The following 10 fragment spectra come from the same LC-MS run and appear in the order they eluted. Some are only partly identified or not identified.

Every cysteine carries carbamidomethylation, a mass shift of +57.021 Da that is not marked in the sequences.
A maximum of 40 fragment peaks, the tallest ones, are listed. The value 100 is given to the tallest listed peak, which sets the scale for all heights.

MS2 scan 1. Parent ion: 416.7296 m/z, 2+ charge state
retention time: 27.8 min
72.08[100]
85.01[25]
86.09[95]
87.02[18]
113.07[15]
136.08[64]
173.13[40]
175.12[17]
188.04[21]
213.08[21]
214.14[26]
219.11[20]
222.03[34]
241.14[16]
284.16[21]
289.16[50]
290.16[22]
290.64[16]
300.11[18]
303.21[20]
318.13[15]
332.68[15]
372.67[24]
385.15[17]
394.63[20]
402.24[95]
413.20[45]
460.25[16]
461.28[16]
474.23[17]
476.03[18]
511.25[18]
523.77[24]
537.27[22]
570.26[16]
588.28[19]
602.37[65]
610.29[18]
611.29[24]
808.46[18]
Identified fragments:
* 175.12 = y1
* 289.16 = y3
* 402.24 = y4
* 602.37 = y6
* 318.13 = b3
* 213.08 = b2-H2O
* 413.20 = b4-H2O
* 86.09 = immonium L/I
Suggested sequence: ETSLLGGR (confidence 0.98)
Mods: none
Calculated mass: 831.4450 Da
Error: -0.5 ppm
Matched intensity: 34%
Backbone bonds with an ion: 5 of 7

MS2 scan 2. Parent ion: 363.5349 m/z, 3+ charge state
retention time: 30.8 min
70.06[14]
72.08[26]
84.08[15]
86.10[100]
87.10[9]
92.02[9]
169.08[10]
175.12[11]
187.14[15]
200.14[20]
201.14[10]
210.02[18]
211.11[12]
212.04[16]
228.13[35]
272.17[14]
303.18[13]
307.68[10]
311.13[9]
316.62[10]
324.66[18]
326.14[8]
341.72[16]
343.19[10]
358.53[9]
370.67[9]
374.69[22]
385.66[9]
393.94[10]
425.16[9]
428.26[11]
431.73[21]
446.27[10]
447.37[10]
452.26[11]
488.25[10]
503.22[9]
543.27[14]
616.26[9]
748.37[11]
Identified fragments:
* 175.12 = y1
* 748.37 = y6
* 374.69 = y6²⁺
* 488.25 = y8²⁺
* 228.13 = b2
* 211.11 = b2-NH3
* 200.14 = a2
* 86.10 = immonium L/I
* 87.10 = immonium L/I isotope
Suggested sequence: LNLTYTHAR (confidence 0.95)
Mods: none
Calculated mass: 1087.5774 Da
Error: +5.0 ppm
Matched intensity: 38%
Backbone bonds with an ion: 4 of 8

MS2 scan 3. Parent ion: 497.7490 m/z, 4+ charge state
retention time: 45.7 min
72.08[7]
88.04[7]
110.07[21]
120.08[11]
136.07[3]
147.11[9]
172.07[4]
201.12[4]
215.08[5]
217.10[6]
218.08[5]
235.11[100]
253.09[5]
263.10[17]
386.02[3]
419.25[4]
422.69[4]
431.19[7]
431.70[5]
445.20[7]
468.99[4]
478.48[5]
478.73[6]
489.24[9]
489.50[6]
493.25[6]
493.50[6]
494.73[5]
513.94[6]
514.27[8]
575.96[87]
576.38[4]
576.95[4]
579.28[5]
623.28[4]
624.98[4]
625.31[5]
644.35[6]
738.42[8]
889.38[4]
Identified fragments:
* 147.11 = y1
* 738.42 = y6
* 419.25 = y7²⁺
* 644.35 = y11²⁺
* 513.94 = y13³⁺
* 575.96 = y15³⁺
* 624.98 = y16³⁺
* 468.99 = y16⁴⁺
* 263.10 = b2
* 88.04 = a1
* 235.11 = a2
* 493.25 = precursor-H2O⁴⁺
* 72.08 = immonium V
* 110.07 = immonium H
* 120.08 = immonium F
* 493.50 = precursor-H2O⁴⁺ isotope
* 514.27 = y13³⁺ isotope
* 625.31 = y16³⁺ isotope
Suggested sequence: DFGEDHEALHVVQQHVK (confidence 0.90)
Mods: none
Calculated mass: 1986.9548 Da
Error: +6.1 ppm
Matched intensity: 74%
Backbone bonds with an ion: 7 of 16

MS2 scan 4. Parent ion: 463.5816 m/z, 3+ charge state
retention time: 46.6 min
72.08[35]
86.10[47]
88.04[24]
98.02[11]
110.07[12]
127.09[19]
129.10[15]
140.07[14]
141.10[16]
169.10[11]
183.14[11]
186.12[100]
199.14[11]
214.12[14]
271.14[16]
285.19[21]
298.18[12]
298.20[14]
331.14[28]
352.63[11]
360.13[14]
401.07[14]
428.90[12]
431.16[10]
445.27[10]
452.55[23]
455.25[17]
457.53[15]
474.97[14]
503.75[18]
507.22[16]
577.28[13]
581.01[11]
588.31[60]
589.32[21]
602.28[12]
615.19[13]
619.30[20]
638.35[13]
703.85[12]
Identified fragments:
* 619.30 = y5
* 588.31 = y10²⁺
* 214.12 = b2
* 271.14 = b3
* 602.28 = y5-NH3
* 186.12 = a2
* 72.08 = immonium V
* 86.10 = immonium L/I
Suggested sequence: NVGICLINDDKK (confidence 0.85)
Mods: only the fixed ones
Calculated mass: 1387.7129 Da
Error: +7.2 ppm
Matched intensity: 39%
Backbone bonds with an ion: 3 of 11

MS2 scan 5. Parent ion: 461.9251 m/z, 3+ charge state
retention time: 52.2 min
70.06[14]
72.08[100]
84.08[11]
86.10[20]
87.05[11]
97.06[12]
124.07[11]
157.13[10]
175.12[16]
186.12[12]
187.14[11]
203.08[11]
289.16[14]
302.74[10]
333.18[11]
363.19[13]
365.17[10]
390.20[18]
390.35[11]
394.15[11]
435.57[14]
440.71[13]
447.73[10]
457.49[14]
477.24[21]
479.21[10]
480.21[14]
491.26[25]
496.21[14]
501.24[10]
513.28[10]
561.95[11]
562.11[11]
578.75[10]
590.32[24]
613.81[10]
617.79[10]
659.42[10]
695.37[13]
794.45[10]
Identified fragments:
* 175.12 = y1
* 333.18 = y3
* 390.20 = y4
* 491.26 = y5
* 590.32 = y6
* 695.37 = b7
* 87.05 = a1
* 186.12 = a2
* 70.06 = immonium P
* 72.08 = immonium V
Suggested sequence: NVDAPVVVVTGASR (confidence 0.90)
Mods: none
Calculated mass: 1382.7518 Da
Error: +1.2 ppm
Matched intensity: 41%
Backbone bonds with an ion: 6 of 13

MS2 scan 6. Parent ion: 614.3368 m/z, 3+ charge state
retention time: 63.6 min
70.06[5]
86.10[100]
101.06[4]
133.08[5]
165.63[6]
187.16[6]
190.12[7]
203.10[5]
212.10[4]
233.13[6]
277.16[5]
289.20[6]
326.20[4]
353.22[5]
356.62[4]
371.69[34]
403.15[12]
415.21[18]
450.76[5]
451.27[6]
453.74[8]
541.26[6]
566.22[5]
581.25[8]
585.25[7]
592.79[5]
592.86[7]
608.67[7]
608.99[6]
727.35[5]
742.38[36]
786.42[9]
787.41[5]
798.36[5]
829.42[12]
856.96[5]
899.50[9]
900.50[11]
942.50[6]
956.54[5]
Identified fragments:
* 742.38 = y6
* 371.69 = y6²⁺
* 829.42 = y7
* 415.21 = y7²⁺
* 942.50 = y8
* 451.27 = b4
* 786.42 = b7
* 899.50 = b8
* 86.10 = immonium L/I
Suggested sequence: LTHVYTAILSPNNELR (confidence 0.90)
Mods: none
Calculated mass: 1839.9843 Da
Error: +2.3 ppm
Matched intensity: 56%
Backbone bonds with an ion: 5 of 15

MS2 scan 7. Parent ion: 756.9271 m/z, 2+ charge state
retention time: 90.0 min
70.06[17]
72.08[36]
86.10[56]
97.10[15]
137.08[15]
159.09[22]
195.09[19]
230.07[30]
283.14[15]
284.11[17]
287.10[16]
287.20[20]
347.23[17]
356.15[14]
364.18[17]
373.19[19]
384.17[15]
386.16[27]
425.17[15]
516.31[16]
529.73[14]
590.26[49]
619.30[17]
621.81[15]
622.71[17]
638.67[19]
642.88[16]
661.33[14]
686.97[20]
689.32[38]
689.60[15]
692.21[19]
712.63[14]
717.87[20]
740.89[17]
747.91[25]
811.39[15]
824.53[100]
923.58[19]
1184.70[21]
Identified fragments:
* 347.23 = y3
* 824.53 = y8
* 923.58 = y9
* 1184.70 = y12
* 230.07 = b3
* 386.16 = b5
* 590.26 = b7
* 689.32 = b8
* 425.17 = b6-H2O
* 661.33 = a8
* 747.91 = precursor-H2O²⁺
* 70.06 = immonium P
* 72.08 = immonium V
* 86.10 = immonium L/I
Suggested sequence: GGDVGGFVPGPLLSLK (confidence 0.90)
Mods: none
Calculated mass: 1511.8348 Da
Error: +3.2 ppm
Matched intensity: 51%
Backbone bonds with an ion: 6 of 15

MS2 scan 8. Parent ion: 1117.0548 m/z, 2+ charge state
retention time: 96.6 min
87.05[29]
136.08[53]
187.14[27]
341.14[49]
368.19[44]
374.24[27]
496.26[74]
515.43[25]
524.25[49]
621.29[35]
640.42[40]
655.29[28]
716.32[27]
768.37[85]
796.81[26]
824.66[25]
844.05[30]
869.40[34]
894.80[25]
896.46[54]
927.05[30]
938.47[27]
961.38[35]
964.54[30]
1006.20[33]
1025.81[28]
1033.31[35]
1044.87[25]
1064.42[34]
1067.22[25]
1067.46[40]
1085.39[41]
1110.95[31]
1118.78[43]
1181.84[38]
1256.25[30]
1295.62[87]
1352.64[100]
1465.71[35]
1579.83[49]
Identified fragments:
* 896.46 = y8
* 1295.62 = y12
* 1352.64 = y13
* 1465.71 = y14
* 524.25 = b4
* 655.29 = b5
* 768.37 = b6
* 938.47 = b8
* 136.08 = immonium Y
Suggested sequence: YFNVMILGPSQSPYEGGVFK (confidence 0.90)
Mods: none
Calculated mass: 2232.0925 Da
Error: +1.1 ppm
Matched intensity: 33%
Backbone bonds with an ion: 6 of 19

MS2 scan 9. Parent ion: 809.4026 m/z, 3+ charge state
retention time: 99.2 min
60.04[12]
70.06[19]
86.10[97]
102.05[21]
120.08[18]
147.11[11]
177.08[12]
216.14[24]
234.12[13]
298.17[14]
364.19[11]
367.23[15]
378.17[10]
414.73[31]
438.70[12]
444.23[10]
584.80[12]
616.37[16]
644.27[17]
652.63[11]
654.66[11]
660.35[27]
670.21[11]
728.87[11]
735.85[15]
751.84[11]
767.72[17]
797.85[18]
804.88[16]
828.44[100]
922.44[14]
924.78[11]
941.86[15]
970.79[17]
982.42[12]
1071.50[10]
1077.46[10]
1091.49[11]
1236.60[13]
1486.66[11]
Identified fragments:
* 147.11 = y1
* 660.35 = y6
* 828.44 = y8
* 414.73 = y8²⁺
* 922.44 = b8
* 234.12 = a2
* 70.06 = immonium P
* 86.10 = immonium L/I
Suggested sequence: NFFGSQIQSFEAEIPAPELSSK (confidence 0.60)

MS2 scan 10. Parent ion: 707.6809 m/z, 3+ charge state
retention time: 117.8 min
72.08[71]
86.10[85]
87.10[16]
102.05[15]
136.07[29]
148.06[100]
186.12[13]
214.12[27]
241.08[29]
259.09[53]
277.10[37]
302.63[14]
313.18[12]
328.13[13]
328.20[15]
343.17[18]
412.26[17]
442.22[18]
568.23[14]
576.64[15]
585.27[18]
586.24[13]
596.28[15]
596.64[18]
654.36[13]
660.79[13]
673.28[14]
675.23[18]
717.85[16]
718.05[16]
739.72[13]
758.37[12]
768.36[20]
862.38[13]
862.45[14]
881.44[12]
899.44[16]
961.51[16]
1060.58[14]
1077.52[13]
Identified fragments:
* 148.06 = y1
* 277.10 = y2
* 586.24 = b5
* 899.44 = b8
* 259.09 = y2-H2O
* 568.23 = b5-H2O
* 881.44 = b8-H2O
* 102.05 = a1
* 214.12 = VN internal
* 72.08 = immonium V
* 86.10 = immonium L/I
* 136.07 = immonium Y
* 87.10 = immonium L/I isotope
Suggested sequence: EDNNLSLIEYELVNVVEE (confidence 0.90)
Mods: none
Calculated mass: 2120.0161 Da
Error: +2.2 ppm
Matched intensity: 54%
Backbone bonds with an ion: 4 of 17

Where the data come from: Sampled organism(s): Morus alba. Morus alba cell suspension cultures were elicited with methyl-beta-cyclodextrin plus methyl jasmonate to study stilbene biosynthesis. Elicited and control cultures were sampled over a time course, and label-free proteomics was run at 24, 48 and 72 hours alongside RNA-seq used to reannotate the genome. Sample details: material: suspension culture cells; extract: total protein, phenol extraction, tryptic digest. The proteins underwent trypsin digestion. For these measurements the instrument was 6550 iFunnel Q-TOF LC/MS and fragmentation was done by CID.